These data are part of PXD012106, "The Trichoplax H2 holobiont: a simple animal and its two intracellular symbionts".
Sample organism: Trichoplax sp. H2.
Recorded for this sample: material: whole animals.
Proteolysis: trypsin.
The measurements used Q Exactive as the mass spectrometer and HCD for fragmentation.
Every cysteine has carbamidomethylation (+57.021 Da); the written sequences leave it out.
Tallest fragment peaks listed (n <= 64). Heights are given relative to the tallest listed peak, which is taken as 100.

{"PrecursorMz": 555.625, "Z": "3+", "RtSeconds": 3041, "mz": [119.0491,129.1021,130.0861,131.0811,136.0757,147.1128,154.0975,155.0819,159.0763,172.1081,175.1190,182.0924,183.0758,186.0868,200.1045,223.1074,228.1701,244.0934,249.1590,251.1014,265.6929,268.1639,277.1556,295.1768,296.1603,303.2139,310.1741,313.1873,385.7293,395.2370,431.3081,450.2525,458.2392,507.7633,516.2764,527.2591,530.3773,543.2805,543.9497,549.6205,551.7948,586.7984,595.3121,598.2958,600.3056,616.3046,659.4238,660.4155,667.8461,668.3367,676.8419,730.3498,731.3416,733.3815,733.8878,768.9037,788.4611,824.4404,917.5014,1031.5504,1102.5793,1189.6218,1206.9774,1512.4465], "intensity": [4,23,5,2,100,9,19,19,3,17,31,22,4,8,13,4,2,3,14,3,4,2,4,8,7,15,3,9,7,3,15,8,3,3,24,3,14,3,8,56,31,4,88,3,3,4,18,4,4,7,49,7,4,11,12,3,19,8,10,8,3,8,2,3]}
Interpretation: QALYSANEEEVKKR - very high, 99%
PTMs: none
Elemental formula: C71H117N21O25
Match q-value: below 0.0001
From protein: Suppressor of forked domain-containing protein (TRIADDRAFT_59779, B3S6E7)
Residues: 250-263
Observed mass: 1663.853 Da
Order taken from the database: none
Assigned peaks: 131.0811 is int SA-CO, 136.0757 is imm Y, 159.0763 is int SA, 172.1081 is a2, 175.1190 is y1, 182.0924 is b2-H2O, 183.0758 is b2-NH3, 186.0868 is int AN, 200.1045 is b2, 223.1074 is int YS-CO, 228.1701 is int VK, 244.0934 is int NE, 249.1590 is int LY-CO, 251.1014 is int YS, 265.6929 is y4^2, 277.1556 is int LY, 295.1768 is b3-H2O, 296.1603 is b3-NH3, 303.2139 is y2, 313.1873 is b3, 385.7293 is y6-H2O^2, 431.3081 is y3, 450.2525 is y7-H2O^2, 458.2392 is b4-H2O, 507.7633 is y8-NH3^2, 516.2764 is y8^2, 530.3773 is y4, 543.2805 is y9-NH3^2, 549.6205 is prec-H2O^3, 551.7948 is y9^2, 586.7984 is y10-NH3^2, 595.3121 is y10^2, 616.3046 is b6-H2O, 659.4238 is y5, 667.8461 is y11-H2O^2, 668.3367 is y11-NH3^2, 676.8419 is y11^2, 730.3498 is b7-H2O, 731.3416 is b7-NH3, 733.3815 is y12^2, 733.8878 is y12^2 M+1, 768.9037 is y13^2, 788.4611 is y6, 917.5014 is y7, 1031.5504 is y8, 1102.5793 is y9, 1189.6218 is y10